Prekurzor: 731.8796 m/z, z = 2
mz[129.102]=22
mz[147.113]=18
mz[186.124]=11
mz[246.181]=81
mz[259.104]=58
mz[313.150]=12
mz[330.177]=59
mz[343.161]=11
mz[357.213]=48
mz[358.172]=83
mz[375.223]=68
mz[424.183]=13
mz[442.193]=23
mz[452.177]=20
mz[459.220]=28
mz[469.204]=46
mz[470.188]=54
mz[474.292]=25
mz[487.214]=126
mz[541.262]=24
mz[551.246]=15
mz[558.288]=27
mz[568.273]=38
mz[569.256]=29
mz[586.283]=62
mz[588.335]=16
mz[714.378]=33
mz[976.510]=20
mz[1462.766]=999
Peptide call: VSDGKPVAN[+0.9840]AFASAK - 40%
Annotated peaks:
129.10: y1-H2O
147.11: y1
976.51: y10

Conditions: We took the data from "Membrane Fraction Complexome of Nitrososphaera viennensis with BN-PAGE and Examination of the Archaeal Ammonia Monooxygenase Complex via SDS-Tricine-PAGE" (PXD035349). Origin (species): Nitrososphaera viennensis EN76. The sample: strain: EN76; material: membrane fraction; medium: freshwater medium with ammonium chloride and pyruvate; setting: continuous bioreactor culture; extract: n-dodecyl-beta-D-maltoside solubilised membrane proteins, gel bands. Proteins were cut into peptides with trypsin. Acquisition instrument: Q Exactive HF. Note that fragments of known charge are reported as if singly charged.